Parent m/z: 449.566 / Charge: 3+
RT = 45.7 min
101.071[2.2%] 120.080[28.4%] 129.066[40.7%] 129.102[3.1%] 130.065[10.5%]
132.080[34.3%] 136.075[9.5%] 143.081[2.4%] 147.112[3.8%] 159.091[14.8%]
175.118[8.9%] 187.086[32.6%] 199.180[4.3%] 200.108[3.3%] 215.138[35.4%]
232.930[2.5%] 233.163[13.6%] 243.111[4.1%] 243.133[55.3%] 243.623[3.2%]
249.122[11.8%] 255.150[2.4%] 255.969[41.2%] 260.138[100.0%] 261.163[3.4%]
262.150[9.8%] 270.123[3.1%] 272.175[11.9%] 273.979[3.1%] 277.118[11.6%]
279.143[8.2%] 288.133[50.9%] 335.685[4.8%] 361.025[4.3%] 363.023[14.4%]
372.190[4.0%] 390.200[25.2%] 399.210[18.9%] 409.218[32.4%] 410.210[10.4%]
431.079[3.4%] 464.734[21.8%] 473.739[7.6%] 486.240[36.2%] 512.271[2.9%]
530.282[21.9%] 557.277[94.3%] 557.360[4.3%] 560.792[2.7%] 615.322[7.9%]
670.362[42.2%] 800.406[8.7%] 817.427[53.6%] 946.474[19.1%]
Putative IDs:
1. TWLEFLASHSR [firm]
Theoretical neutral mass: 1345.6779 Da; Matched intensity: 73%; Backbone bonds with an ion: 9 of 10; Order not fixed by the main ion series: T1-W2
Identified fragments:
120.080  F immonium
159.091  W immonium
175.118  y1
200.108  y3^2+
215.138  internal LE-28
243.133  internal LE
243.623  y4^2+
249.122  internal EF-28
260.138  a2
262.150  y2
270.123  b2-18
277.118  internal EF
279.143  y5^2+
288.133  b2
335.685  y6^2+
372.190  internal LEF-18
390.200  internal LEF
399.210  y3
409.218  y7^2+
464.734  y8-18^2+
473.739  y8^2+
486.240  y4
530.282  y9^2+
557.277  y5
670.362  y6
800.406  y7-17
817.427  y7
946.474  y8

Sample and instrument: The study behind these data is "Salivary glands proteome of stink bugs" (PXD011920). Comparative proteomics of salivary glands from two phytophagous stink bugs, the invasive brown marmorated stink bug and the native southern green stink bug, to characterise salivary proteins potentially involved in plant-insect interactions. Salivary glands were dissected from mature females of each species and analysed by LC-MS/MS. Conditions of this sample: material: salivary glands (mature females); extract: soluble protein, trypsin digest. The enzyme used for digestion was trypsin. The mass spectrometer was Q Exactive Plus.